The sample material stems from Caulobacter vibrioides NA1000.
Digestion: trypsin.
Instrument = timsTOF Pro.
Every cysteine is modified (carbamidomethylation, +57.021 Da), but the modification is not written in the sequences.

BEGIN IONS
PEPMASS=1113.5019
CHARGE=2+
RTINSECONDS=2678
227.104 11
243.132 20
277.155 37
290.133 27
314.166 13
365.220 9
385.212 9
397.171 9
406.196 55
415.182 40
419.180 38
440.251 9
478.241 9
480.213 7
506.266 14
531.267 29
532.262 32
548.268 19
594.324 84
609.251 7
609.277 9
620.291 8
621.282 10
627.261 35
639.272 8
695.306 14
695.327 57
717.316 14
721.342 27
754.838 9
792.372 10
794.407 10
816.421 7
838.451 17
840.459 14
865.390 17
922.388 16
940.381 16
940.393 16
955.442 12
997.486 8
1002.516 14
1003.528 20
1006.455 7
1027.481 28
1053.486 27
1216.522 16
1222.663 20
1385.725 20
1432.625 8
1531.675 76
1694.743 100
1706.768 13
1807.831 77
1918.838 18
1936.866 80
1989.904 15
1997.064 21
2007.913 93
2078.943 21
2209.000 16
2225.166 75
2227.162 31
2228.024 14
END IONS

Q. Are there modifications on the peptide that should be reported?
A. No modifications to list.

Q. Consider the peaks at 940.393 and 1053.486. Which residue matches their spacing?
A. The gap amounts to 113.093; the matching residue is leucine or isoleucine (L/I) at residue mass 113.084.

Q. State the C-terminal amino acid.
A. That is glutamate (E).

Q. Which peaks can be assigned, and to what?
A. 290.133 is y3 +AAE; 419.180 is y4 +E; 532.262 is y5 +L; 695.327 is y6 +Y; 794.407 is y7 +V; 415.182 is b4; 627.261 is b6 +PD; 940.393 is b9 +PSE; 1053.486 is b10 +L; 1216.522 is b11 +Y; 1432.625 is b13 +TD; 1531.675 is b14 +V; 1694.743 is b15 +Y; 1807.831 is b16 +L; 1936.866 is b17 +E; 2007.913 is b18 +A; 2078.943 is b19 +A; 397.171 is b4-H2O; 609.251 is b6-H2O; 922.388 is b9-H2O; 1918.838 is b17-H2O; 1989.904 is b18-H2O; 227.104 is internal PE; 243.132 is internal EL; 277.155 is internal LY; 406.196 is internal ELY

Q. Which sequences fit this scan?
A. TSPEPDPSELYTDVYLEAAE (confidence 0.99)